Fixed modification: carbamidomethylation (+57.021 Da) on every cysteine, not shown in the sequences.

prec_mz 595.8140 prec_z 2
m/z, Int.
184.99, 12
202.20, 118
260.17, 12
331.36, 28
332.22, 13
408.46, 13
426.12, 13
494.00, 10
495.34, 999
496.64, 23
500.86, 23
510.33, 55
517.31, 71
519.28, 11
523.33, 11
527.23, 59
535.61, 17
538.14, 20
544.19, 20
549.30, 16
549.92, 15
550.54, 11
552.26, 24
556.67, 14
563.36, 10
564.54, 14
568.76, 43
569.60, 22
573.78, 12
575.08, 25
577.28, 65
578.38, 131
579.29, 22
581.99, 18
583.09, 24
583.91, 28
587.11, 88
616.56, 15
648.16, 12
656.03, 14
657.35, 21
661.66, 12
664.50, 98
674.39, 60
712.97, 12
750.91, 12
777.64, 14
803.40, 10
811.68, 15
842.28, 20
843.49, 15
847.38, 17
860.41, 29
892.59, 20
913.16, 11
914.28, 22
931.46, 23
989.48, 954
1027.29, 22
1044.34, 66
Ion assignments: y3 at 331.36, y4 at 517.31, y5 at 664.50, y7 at 892.59, y8 at 989.48, y8^2 at 495.34, y9^2 at 552.26, b2 at 202.20, b5 at 527.23, b6 at 674.39, b7 at 860.41, b8 at 931.46, b9 at 1044.34, b5-17 at 510.33, b6-17 at 657.35, b7-18 at 842.28, b8-17 at 914.28, parent-18^2 at 587.11
Leading candidate: SNPDLFWALK
Certainty: almost certain
Chemical formula: C57H83N13O15
Monoisotopic mass: 1189.6132 Da
Precursor error: +0.2 ppm
Matched intensity: 77%
Cleavages seen: 8 of 9
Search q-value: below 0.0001
Residues the ladder does not order: D4-L5

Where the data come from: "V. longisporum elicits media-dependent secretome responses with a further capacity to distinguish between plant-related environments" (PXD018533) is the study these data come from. organism=Verticillium longisporum. The study compares the secreted proteins (exoproteome) of the vascular plant pathogen Verticillium longisporum grown in different media, including non-plant media, pectin-rich simulated xylem medium and xylem sap extracted from Brassica napus. Pre-grown mycelium was shifted into each medium for four days, and supernatant proteins were analysed by gel-based label-free LC-MS/MS. The sample: strain: Vl43; material: culture supernatant (exoproteome); medium: simulated xylem medium; time: 4 days in test medium after 4 days pre-culture. Digest: trypsin. Spectra were recorded on LTQ Orbitrap Velos using CID fragmentation. Expect fragment mass errors of up to 0.5 m/z.